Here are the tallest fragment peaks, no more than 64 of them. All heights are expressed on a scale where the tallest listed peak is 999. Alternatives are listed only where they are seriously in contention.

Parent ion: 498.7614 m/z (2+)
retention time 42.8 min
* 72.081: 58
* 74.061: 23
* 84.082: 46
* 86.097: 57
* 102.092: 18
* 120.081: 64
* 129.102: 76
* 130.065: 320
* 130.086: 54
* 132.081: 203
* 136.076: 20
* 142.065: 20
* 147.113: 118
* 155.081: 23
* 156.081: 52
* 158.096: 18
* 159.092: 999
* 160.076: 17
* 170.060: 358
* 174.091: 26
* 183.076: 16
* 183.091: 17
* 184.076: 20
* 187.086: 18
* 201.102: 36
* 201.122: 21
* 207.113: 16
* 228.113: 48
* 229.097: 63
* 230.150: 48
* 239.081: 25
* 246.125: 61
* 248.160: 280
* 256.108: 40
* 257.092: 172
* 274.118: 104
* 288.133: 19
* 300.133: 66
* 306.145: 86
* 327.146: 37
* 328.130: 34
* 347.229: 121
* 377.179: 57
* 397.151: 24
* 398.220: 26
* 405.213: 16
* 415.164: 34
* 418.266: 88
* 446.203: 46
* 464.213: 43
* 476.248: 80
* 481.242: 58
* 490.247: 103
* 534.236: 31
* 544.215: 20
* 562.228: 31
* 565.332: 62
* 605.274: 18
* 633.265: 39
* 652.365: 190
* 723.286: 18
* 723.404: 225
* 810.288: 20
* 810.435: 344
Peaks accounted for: {"147.113": "y1 +K", "248.160": "y2 +T", "347.229": "y3 +V", "418.266": "y4 +A", "565.332": "y5 +F", "652.365": "y6 +S", "723.404": "y7 +A", "810.435": "y8 +S", "274.118": "b2 +WS", "129.102": "y1-H2O", "130.086": "y1-NH3", "230.150": "y2-H2O", "201.122": "y4-NH3++", "256.108": "b2-H2O", "327.146": "b3-H2O", "246.125": "a2", "490.247": "precursor-NH3++", "288.133": "internal-ASF-H2O", "306.145": "internal-ASF", "377.179": "internal-ASFA", "405.213": "internal-SFAV", "72.081": "imm(V)", "74.061": "imm(T)", "84.082": "imm(K-NH3)", "120.081": "imm(F)", "159.092": "imm(W)"}
Putative IDs: {"WSASFAVTK": "99%"}
Molecular formula: C47H69N11O13
Error: +0.6 ppm
Matched intensity: 61%
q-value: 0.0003
Observed mass: 995.508 Da

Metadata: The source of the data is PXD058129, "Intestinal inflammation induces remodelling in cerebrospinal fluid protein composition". In terms of species, the sample is from Mus musculus. Digestion protease: trypsin. Instrument | Q Exactive.